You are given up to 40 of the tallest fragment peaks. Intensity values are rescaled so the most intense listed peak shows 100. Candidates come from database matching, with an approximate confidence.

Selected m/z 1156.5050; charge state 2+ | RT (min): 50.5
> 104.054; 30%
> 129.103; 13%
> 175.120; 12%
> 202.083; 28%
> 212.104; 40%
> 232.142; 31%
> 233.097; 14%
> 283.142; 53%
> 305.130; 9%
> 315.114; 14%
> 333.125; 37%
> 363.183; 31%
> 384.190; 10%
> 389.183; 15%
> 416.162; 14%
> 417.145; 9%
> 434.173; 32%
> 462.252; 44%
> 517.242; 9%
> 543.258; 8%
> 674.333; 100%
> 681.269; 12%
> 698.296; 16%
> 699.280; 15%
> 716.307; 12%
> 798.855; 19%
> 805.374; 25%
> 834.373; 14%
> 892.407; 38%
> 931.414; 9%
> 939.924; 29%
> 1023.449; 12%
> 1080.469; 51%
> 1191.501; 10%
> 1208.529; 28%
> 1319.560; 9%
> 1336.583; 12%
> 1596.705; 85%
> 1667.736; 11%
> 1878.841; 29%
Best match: NSMTPNAPYQQGMSMPDVMGR (99%)
Chemical formula: C94H150N28O32S4; Precursor error: +4.4 ppm; Explained intensity: 98%; Taxon: Homo sapiens
Assigned peaks: y1 at 175.120; y2 at 232.142; y3 at 363.183; y4 at 462.252; y6 at 674.333; y7 at 805.374; y8 at 892.407; y9 at 1023.449; y10 at 1080.469; y11 at 1208.529; y12 at 1336.583; y14 at 1596.705; y14 2+ at 798.855; y15 at 1667.736; y15 2+ at 834.373; y17 at 1878.841; y17 2+ at 939.924; b2 at 202.083; b3 at 333.125; b4 at 434.173; b7 at 716.307; y11-NH3 at 1191.501; y12-NH3 at 1319.560; y17-NH3 2+ at 931.414; b3-H2O at 315.114; b4-H2O at 416.162; b4-NH3 at 417.145; b7-H2O at 698.296; b7-NH3 at 699.280; a3 at 305.130; internal-PN at 212.104; internal-MT at 233.097; internal-PNA at 283.142; internal-TPNA at 384.190; internal-PYQ at 389.183; internal-PYQQ at 517.242; internal-PNAPY at 543.258; immonium M at 104.054

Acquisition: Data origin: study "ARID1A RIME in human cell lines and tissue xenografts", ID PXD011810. The specimen is from Homo sapiens. Sample conditions: treatment: BRG1 immunoprecipitation; extract: chromatin-bound proteins (RIME); method: Q Exactive HF, data-dependent MS2, label-free. Cleaved with trypsin. Precursors were fragmented using HCD.